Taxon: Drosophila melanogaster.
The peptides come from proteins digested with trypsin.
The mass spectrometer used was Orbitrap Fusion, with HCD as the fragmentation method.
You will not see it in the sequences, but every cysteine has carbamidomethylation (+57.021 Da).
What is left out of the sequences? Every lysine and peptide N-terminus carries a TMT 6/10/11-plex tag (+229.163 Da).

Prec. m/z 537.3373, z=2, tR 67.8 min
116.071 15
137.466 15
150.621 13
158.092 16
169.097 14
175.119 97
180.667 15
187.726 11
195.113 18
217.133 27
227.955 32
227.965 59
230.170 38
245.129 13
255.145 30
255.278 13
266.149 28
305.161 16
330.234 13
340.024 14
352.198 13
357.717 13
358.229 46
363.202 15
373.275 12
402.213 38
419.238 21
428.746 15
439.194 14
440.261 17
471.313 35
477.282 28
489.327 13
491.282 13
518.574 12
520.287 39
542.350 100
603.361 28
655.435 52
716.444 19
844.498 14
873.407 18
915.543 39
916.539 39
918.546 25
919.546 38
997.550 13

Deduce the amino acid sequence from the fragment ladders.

Precursor: m/z 537.3373; charge: 2+; neutral mass: 1072.660 Da.

In the y series, reading runs from the C-terminus and begins at water plus a proton (19.018):
y1 175.119: +156.101 = R
y3 419.238: +244.119 = a gap consistent with F + P, or L/I + M
y5 603.361: +184.123 = a gap consistent with A + L/I
y6 716.444: +113.083 = L/I
The whole peptide (MH+) lies 357.22 above the last y ion, matching Q with the terminal +229.16

b series, read from the N-terminus, beginning at a proton (1.007):
b1 358.229: +357.222 = Q with the terminal +229.16
b2 471.313: +113.084 = L/I
b3 542.350: +71.037 = A
b4 655.435: +113.085 = L/I
Last b ion to whole peptide (MH+, less water): 400.22 = residues not identified by this step

From these steps alone: QLAL(244.119 Da)R. Each L may be isoleucine.

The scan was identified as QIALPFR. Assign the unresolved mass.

Gap 244.119 -> PF (244.121)
Whole peptide: calculated 1072.660 Da, measured 1072.660.

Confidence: 90%
Identified fragments:
175.119,y1
419.238,y3
603.361,y5
716.444,y6
358.229,b1
471.313,b2
542.350,b3
655.435,b4
158.092,y1-NH3
305.161,y2-NH3
402.213,y3-NH3
330.234,a1
230.170,tag ion